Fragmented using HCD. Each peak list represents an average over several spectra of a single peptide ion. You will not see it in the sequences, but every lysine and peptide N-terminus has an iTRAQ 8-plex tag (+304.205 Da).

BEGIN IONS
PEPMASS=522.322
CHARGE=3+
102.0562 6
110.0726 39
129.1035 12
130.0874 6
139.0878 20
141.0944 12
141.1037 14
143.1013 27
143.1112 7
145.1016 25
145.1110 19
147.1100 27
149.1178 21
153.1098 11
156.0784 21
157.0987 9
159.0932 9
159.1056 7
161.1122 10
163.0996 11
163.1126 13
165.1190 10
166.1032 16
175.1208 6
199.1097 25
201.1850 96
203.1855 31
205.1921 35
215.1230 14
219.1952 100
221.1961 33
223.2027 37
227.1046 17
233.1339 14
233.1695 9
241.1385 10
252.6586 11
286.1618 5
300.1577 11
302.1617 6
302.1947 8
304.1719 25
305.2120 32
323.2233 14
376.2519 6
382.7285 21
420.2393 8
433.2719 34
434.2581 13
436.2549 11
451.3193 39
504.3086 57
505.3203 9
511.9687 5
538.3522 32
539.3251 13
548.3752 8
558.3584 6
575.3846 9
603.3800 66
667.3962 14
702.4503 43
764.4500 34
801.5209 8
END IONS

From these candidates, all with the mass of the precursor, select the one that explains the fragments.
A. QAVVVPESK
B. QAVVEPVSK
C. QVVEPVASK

QAVVVPESK, listed as A.

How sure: 0.99
Ions assigned: b3 603.3800; b2 504.3086; b4 702.4503; y1 451.3193; y4 764.4500; b1 433.2719; y2 538.3522; tag ion 305.2120; y4^2 382.7285; y3 667.3962; b2+i 505.3203; a3 575.3846; b5 801.5209; imm. E 102.0562